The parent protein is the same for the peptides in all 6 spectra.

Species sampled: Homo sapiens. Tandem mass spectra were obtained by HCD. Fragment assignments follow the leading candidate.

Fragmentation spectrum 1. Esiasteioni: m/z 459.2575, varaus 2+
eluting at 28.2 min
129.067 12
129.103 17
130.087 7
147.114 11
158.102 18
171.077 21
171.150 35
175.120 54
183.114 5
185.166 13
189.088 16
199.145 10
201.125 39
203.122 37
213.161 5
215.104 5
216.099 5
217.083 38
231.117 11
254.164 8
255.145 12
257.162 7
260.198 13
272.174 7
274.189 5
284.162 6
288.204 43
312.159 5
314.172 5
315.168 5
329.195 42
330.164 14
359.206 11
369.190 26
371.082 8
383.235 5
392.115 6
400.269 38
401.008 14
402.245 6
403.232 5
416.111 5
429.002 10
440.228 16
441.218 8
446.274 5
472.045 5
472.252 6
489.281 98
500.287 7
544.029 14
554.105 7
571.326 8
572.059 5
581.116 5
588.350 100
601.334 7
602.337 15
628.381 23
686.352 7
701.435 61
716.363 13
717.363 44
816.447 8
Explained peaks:
175.120 y1
189.088 a2
217.083 b2
257.162 y2-NH3
274.189 y2
312.159 b3-H2O
315.168 int(VSQ)
402.245 y3
472.252 y4-NH3
489.281 y4
571.326 y5-NH3
588.350 y5
701.435 y6
Call: TDIVSQVR - 99%

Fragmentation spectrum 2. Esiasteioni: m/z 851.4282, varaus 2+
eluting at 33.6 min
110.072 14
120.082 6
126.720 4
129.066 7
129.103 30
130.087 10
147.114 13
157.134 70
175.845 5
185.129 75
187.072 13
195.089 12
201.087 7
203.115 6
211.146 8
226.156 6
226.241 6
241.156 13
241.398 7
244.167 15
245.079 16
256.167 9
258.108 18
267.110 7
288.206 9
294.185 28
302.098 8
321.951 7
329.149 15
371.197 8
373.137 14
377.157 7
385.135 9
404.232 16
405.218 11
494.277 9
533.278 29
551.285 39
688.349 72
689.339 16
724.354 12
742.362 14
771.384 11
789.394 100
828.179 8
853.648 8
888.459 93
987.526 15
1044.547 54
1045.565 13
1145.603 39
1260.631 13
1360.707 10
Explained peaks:
110.072 Imm-H
120.082 Imm-F
129.066 int(AG)
129.103 y1-H2O
130.087 y1-NH3
147.114 y1
157.134 a2
185.129 b2
187.072 int(GE)
245.079 int(ED)
256.167 b3
258.108 int(EQ)
267.110 int(HE)
294.185 y2
302.098 int(GED)
371.197 int(LAGE)
373.137 int(AGED)
404.232 y3-H2O
405.218 y3-NH3
533.278 y4-H2O
551.285 y4
688.349 y5
771.384 y6-H2O
789.394 y6
888.459 y7
987.526 y8
1044.547 y9
1145.603 y10
1260.631 y11
Call: ALAGEDTGVVTHEQFK - 99%

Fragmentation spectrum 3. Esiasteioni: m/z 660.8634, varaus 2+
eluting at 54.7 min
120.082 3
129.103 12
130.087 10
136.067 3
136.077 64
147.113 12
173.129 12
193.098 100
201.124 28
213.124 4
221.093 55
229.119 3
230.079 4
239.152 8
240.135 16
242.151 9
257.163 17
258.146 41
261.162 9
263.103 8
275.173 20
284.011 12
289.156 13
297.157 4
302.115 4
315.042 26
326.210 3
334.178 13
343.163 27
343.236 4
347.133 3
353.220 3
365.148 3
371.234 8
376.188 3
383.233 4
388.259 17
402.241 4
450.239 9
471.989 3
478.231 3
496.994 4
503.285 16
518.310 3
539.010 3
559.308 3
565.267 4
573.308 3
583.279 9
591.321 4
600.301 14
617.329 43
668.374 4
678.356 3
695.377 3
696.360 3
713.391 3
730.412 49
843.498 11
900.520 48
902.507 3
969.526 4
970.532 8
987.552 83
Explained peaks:
129.103 y1-H2O
130.087 y1-NH3
136.077 Imm-Y
147.113 y1
173.129 int(IS-CO)
193.098 a2
201.124 int(IS)
221.093 b2
229.119 int(DI)
230.079 int(ND)
242.151 int(IQ)
257.163 y2-H2O
258.146 y2-NH3
275.173 y2
334.178 b3
343.163 int(LND)
371.234 y3-NH3
388.259 y3
450.239 a5
478.231 b5
503.285 y4
573.308 b6-H2O
591.321 b6
600.301 y5-NH3
617.329 y5
713.391 y6-NH3
730.412 y6
843.498 y7
900.520 y8
970.532 y9-NH3
987.552 y9
Call: GYISGLLNDIQK - 99%

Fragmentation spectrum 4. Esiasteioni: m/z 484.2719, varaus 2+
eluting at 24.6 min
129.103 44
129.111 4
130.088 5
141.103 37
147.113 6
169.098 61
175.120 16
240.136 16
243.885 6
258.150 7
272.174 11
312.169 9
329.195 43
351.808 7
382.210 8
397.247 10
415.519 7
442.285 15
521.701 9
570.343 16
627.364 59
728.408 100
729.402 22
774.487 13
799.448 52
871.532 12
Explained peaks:
141.103 a2
169.098 b2
175.120 y1
240.136 b3
312.169 y3-NH3
329.195 y3
442.285 y4
570.343 y5
627.364 y6
728.408 y7
799.448 y8
Call: APATGQLPGR - 99%

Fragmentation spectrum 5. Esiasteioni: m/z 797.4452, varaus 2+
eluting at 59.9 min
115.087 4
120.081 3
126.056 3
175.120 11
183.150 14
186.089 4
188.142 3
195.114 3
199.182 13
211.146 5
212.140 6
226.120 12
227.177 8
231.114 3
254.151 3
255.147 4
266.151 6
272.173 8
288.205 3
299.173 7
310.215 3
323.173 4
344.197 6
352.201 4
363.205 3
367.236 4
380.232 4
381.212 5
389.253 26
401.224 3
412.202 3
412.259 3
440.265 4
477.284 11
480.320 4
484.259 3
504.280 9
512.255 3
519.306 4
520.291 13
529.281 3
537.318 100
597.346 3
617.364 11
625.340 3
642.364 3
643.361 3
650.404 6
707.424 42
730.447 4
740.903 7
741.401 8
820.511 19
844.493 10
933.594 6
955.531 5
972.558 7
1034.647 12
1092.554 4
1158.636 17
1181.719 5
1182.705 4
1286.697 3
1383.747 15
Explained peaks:
175.120 y1
183.150 a2
211.146 b2
288.205 y2
323.173 int(PPQ)
389.253 y3
412.202 int(PQW)
504.280 y4
617.364 y5
730.447 y6
740.903 y12^2
741.401 y12^2 iso1
844.493 y7
955.531 y8-NH3
972.558 y8
1158.636 y9
1286.697 y10
1383.747 y11
Call: LPPQWQNILDTLR - 99%

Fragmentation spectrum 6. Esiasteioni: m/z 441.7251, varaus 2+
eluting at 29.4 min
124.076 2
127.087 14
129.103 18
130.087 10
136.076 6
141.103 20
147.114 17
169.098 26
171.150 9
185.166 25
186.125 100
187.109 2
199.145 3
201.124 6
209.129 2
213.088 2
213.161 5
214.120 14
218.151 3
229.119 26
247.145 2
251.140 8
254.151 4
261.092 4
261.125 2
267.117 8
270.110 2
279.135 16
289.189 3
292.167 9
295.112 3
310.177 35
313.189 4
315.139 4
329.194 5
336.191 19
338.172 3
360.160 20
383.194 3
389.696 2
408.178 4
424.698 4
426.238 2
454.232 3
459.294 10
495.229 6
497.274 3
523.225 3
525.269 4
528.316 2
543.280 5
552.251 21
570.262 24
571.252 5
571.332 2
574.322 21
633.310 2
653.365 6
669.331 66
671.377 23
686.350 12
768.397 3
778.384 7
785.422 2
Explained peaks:
129.103 y1-H2O
130.087 y1-NH3
136.076 Imm-Y
147.114 y1
171.150 int(VV-CO)
186.125 a2
199.145 int(VV)
201.124 int(VE-CO)
214.120 b2
229.119 int(VE)
261.092 int(EM)
267.117 int(MY-CO)
292.167 y2-H2O
295.112 int(MY)
310.177 y2
313.189 b3
360.160 int(VEM)
523.225 int(VEMY)
552.251 y4-H2O
570.262 y4
669.331 y5
768.397 y6
Call: NVVEMYK - 98%

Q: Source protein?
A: Serine/threonine-protein kinase PAK 6 (PAK6, Q9NQU5).

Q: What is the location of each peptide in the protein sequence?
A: LPPQWQNILDTLR (36-48), GYISGLLNDIQK (80-91), APATGQLPGR (336-345), ALAGEDTGVVTHEQFK (376-391), NVVEMYK (463-469), TDIVSQVR (490-497).

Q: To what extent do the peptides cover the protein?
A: 10% of the protein: 66 of 681 residues.